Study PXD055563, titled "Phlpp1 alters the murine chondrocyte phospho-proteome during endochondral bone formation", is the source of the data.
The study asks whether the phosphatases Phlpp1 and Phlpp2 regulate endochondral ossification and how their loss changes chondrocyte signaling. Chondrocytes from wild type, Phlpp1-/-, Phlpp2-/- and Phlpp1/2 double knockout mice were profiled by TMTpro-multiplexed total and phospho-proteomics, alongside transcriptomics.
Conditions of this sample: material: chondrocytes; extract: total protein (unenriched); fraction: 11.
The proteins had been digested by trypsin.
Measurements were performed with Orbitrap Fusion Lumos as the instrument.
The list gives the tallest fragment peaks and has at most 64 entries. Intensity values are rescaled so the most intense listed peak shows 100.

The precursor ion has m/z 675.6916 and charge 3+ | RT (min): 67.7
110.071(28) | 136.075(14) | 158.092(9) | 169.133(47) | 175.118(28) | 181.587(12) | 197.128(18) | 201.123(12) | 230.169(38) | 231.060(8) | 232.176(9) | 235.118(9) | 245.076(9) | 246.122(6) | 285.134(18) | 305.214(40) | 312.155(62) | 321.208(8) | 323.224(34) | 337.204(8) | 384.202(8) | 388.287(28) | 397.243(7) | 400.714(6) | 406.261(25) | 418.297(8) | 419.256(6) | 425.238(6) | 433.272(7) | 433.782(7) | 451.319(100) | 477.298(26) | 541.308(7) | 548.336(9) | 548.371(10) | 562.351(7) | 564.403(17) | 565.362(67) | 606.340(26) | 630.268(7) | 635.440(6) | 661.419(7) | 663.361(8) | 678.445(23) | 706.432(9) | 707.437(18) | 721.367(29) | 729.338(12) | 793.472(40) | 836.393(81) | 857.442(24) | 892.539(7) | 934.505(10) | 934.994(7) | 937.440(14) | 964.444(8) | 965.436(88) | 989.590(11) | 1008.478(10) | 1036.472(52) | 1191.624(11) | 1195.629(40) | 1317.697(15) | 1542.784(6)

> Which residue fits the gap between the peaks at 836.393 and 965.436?
Subtraction gives 129.043, which matches the residue mass of glutamate (E) (129.043).

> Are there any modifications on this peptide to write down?
Yes, list a TMTpro tag on the N-terminus and a TMTpro tag on K13.

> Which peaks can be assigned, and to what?
169.133 -> int. PV-CO, 197.128 -> int. PV, 231.060 -> int. DD, 245.076 -> int. ED, 305.214 -> cleaved tag, 312.155 -> int. PVD, 397.243 -> y4^2+, 406.261 -> b1, 425.238 -> int. PVDL, 451.319 -> y1, 477.298 -> b2, 548.336 -> y2-NH3, 565.362 -> y2, 606.340 -> b3, 661.419 -> y3-NH3, 678.445 -> y3, 721.367 -> b4, 793.472 -> y4, 836.393 -> b5, 892.539 -> y5, 937.440 -> a6, 965.436 -> b6, 989.590 -> y6, 1008.478 -> a7, 1036.472 -> b7

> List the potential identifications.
{"[+304.2071]-TAEDDEAPVDLNK[+304.2071]": "99%"}